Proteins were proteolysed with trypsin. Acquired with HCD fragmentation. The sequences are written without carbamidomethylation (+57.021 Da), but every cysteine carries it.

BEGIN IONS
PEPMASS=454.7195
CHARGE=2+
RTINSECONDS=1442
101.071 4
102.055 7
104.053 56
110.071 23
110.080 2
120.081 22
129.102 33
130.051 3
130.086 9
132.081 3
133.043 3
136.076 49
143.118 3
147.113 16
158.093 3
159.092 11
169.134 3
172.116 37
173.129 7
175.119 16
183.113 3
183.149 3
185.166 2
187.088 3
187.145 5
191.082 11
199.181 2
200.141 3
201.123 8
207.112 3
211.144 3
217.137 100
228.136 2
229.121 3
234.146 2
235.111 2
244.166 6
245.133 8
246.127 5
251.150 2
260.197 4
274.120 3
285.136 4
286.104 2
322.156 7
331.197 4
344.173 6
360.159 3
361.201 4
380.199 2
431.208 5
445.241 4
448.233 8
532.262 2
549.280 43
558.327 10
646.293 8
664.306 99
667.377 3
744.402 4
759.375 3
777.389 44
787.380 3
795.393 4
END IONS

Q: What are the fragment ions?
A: {"immonium M": 104.053, "y(1)-NH3+": 158.093, "immonium W": 159.092, "y(1)+": 175.119, "int(LD-CO)": 201.123, "a(2)+": 217.137, "int(LD)": 229.121, "b(2)+": 245.133, "int(SW-CO)": 246.127, "int(SW)": 274.120, "y(2)-NH3+": 344.173, "b(3)+": 360.159, "y(2)+": 361.201, "y(6)-H2O++": 380.199, "y(3)-NH3+": 431.208, "y(3)+": 448.233, "y(4)+": 549.280, "y(5)-H2O+": 646.293, "y(5)+": 664.306, "y(6)-H2O+": 759.375, "y(6)+": 777.389}

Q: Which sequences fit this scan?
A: MLDTSWR
Match probability: 0.99

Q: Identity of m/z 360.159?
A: At m/z 360.159 the ion is b(3)+, which denotes the first 3 residues (MLD), charge 1+.

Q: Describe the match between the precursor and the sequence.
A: The calculated value is m/z 454.7184, and the resulting error is +2.5 ppm.

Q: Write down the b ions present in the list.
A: b2 and b3.